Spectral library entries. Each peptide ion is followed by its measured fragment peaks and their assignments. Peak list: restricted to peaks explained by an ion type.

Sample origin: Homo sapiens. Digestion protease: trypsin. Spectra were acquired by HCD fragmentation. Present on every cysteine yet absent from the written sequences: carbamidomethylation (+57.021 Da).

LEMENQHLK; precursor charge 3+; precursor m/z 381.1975
	110.073[22] imm. H
	129.104[54] y1-H2O
	130.088[38] y1-NH3
	147.114[57] y1
	215.142[100] a2
	233.098[70] internal-EM-CO
	243.137[23] b2
	251.153[19] internal-HL
	260.199[39] y2
	261.093[17] internal-EM
	375.706[15] y6-H2O(2+)
	397.261[40] y3
	450.230[58] y7(2+)
	505.748[58] y8-H2O(2+)
	508.292[18] y4-NH3
	639.367[81] y5
	750.390[15] y6-H2O
	768.412[94] y6
Match confidence: 0.99